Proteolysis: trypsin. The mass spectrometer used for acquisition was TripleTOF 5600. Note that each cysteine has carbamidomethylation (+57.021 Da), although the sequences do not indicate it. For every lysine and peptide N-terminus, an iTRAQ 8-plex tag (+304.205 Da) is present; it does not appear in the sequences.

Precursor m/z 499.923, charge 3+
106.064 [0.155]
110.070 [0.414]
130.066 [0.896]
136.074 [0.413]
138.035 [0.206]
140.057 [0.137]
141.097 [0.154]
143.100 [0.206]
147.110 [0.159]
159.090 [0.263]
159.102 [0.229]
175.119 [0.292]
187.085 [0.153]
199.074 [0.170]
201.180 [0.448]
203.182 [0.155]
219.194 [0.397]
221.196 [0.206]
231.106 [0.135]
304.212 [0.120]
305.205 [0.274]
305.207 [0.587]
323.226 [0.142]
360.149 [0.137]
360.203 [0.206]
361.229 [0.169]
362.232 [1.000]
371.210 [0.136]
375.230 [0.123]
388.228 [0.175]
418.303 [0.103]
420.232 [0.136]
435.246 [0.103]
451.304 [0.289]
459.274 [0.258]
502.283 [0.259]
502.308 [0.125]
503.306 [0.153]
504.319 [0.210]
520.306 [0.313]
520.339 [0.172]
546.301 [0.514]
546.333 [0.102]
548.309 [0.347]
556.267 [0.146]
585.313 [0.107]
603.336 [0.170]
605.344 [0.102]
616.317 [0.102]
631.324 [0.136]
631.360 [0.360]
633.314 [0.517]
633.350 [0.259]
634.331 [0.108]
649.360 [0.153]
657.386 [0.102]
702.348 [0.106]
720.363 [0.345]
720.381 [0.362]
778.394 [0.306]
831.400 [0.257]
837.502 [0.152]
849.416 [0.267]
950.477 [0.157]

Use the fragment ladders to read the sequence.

The neutral mass of the precursor (m/z 499.923, 3+) is 1496.747 Da.

Stepping through the y ions from the C-terminus, beginning from water plus a proton (19.018):
y1 175.119: +156.101 = R
y3 388.228: +213.109 = perhaps G + R, or N + V (order unknown)
y4 459.274: +71.046 = A
y5 546.301: +87.027 = S
y7 720.363: +174.062 = possibly S + S
y8 849.416: +129.053 = E
From the last y ion to the whole peptide (MH+): 648.34 = an open gap

From the N-terminus, the b series, with one proton (1.007) as its origin:
b1 362.232: +361.225 = G with the terminal +304.21
b2 548.309: +186.077 = W
b3 649.360: +101.051 = T
b4 778.394: +129.034 = E

From these steps alone: GWTE[gap 174.062]SA[gap 213.109]R.

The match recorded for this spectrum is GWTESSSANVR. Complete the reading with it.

Gap 174.062 -> SS (174.064)
Gap 213.109 -> NV (213.111)
Calculated mass 1496.753 Da; observed 1496.747 Da.

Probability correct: 0.99
Marked peaks: 175.119 is y1 | 388.228 is y3 | 459.274 is y4 | 546.301 is y5 | 720.363 is y7 | 849.416 is y8 | 362.232 is b1 | 548.309 is b2 | 649.360 is b3 | 778.394 is b4 | 371.210 is y3-NH3 | 616.317 is y6-NH3 | 702.348 is y7-H2O | 831.400 is y8-H2O | 631.360 is b3-H2O | 360.149 is SSAN internal | 159.090 is imm(W)